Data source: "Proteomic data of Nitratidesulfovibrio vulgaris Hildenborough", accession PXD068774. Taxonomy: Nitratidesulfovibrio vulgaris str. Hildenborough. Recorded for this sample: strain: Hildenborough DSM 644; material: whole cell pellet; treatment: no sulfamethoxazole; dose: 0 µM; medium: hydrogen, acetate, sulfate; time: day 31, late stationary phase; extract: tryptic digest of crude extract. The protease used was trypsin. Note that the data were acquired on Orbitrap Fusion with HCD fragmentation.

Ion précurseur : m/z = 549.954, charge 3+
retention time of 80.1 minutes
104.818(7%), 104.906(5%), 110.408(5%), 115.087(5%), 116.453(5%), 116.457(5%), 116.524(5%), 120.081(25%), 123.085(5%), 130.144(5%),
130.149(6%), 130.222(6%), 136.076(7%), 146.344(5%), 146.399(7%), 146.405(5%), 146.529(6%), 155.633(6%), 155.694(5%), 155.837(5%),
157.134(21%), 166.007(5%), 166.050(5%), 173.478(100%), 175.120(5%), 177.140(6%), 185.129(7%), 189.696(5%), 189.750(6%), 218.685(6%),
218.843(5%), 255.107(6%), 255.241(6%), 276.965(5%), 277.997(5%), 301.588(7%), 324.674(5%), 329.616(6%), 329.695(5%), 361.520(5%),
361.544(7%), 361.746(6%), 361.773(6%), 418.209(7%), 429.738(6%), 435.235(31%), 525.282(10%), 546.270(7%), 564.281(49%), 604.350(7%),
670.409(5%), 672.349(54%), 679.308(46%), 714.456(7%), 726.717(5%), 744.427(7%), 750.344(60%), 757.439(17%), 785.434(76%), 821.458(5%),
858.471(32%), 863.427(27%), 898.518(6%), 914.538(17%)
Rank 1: N[Deamidated]GRPVFLIADEPYR (0.95)
PTMs: deamidation on N1
Molecular formula: C75H114N20O22
Explained intensity: 54%
Cleavages seen: 8 of 13
Source protein: Aminotransferase (DVU_0841, Q72DT8)
Taxon: Nitratidesulfovibrio vulgaris
Order taken from the database: N1-V5, P12-Y13
Ion assignments:
785.43: b7
750.34: y6
672.35: b6
564.28: y4
679.31: y5
435.24: y3
863.43: y7
120.08: imm(F)
157.13: internal IA-CO
757.44: a7
525.28: b5
418.21: y3-NH3
136.08: imm(Y)
185.13: internal IA
546.27: y4-H2O
898.52: b8
175.12: y1